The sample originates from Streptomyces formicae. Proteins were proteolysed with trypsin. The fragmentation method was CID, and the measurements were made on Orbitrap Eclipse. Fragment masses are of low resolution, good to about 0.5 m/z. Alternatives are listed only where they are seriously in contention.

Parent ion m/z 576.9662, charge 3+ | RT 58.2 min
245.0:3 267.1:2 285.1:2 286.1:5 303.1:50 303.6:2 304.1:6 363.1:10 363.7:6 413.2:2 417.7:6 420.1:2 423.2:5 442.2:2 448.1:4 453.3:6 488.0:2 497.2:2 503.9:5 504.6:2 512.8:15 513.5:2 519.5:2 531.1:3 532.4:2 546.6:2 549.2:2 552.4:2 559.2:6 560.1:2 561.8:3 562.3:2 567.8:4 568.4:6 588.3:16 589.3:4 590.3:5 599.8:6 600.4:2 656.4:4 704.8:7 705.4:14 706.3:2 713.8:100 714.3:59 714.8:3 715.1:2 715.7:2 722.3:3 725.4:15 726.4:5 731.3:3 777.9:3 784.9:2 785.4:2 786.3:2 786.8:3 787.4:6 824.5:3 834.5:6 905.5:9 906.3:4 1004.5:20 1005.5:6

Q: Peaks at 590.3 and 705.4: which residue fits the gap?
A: For a gap of 115.1, the match is aspartate (D), with residue mass 115.0.

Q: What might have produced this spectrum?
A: [TMTpro]-DAVDEAVHGLDQR [99%]

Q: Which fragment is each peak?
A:
y2	303.1
y5	588.3
y6	725.4
y6^2	363.1
y7	824.5
y9^2	512.8
b3	590.3
b4	705.4
b5	834.5
b6	905.5
b6^2	453.3
b7	1004.5
b9^2	599.8
b10^2	656.4
b11^2	713.8
b12^2	777.9
y2-NH3	286.1
y5 M+1	589.3
b4 M+1	706.3
y6 M+1	726.4
b6 M+1	906.3
b7 M+1	1005.5

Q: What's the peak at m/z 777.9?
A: m/z: 777.9 | Ion: b12^2 | Description: the first 12 residues (DAVDEAVHGLDQ), charge 2+

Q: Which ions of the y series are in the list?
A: y2, y5, y6, y7 and y9.